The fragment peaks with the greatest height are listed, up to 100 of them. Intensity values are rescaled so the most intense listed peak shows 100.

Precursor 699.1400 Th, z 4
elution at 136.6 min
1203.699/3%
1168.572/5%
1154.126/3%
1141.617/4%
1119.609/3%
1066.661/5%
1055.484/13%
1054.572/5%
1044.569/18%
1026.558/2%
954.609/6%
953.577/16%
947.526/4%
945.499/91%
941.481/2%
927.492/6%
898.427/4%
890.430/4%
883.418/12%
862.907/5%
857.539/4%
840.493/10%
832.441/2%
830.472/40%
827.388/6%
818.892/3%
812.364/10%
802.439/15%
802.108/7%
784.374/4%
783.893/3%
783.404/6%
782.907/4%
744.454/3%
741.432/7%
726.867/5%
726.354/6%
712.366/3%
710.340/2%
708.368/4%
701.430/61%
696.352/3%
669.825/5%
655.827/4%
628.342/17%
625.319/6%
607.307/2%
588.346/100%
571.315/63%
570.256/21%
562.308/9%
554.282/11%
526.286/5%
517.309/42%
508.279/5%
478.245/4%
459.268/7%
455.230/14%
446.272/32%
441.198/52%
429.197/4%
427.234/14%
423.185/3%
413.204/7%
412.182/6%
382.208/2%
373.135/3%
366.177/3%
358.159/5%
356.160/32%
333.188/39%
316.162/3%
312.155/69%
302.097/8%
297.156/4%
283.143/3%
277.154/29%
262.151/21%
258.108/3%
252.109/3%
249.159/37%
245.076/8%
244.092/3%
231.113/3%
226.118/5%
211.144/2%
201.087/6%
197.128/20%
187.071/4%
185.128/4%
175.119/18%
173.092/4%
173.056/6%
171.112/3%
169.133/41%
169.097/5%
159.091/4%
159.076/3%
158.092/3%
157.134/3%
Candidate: LYIPAGADVGKYINDHLLVIPNIER
Certainty: 90%
Modifications: none; Explained intensity: 14%; Bond coverage: 10 of 24; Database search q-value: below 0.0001; Protein match: Transcription regulator AsnC/Lrp ligand binding domain-containing protein (SPO1164, Q5LU91); Taxon: Ruegeria pomeroyi; Neutral mass: 2792.531 Da
Assigned peaks:
175.12: y1+
628.34: y5+
840.49: y7+
953.58: y8+
1066.66: y9+
947.53: y16++
1054.57: y18++
1154.13: y21++
802.11: y22+++
277.15: b2+
158.09: y1-NH3+
783.40: b8-H2O+
249.16: a2+
802.44: y22+++ M+1

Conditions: Organisms in this study: Alteromonas macleodii and Ruegeria pomeroyi DSS-3. Sample conditions: strain: DSS-3; material: cells; medium: glucose + acetate. Enzymatic digestion was performed using trypsin. Analysis was carried out on Orbitrap Fusion.